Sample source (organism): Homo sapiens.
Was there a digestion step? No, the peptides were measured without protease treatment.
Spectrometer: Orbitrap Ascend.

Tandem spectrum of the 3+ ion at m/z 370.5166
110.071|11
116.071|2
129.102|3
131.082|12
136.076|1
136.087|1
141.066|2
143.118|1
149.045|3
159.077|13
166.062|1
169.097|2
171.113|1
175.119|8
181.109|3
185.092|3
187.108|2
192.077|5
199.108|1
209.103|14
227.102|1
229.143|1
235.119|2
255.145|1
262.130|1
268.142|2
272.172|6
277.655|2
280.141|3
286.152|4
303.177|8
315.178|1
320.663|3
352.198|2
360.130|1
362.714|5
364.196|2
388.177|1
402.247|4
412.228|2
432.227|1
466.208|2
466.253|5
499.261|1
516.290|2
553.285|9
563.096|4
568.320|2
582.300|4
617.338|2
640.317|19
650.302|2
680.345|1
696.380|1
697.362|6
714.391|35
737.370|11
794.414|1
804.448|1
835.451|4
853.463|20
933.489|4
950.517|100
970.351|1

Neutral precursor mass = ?
With 1.00728 as the proton mass, (m/z − 1.00728) × 3 = 1108.528 Da.

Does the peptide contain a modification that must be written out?
No modification to report.

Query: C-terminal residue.
R, that is, arginine.

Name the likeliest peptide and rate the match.
SAVDPSSGHPR, probability 99%

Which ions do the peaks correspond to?
175.12 (y1 +R); 272.17 (y2 +P); 466.25 (y4 +GH); 553.29 (y5 +S); 640.32 (y6 +S); 320.66 (y6 2+); 737.37 (y7 +P); 159.08 (b2 +SA); 255.15 (y2-NH3); 268.14 (y5-H2O 2+); 141.07 (b2-H2O); 131.08 (a2); 466.21 (PSSGH internal); 110.07 (immonium H)
Probably co-isolated: DAAHPTNVQR (3+, m/z 370.19): 303.18 (y2); 402.25 (y3); 516.29 (y4); 617.34 (y5); 714.39 (y6)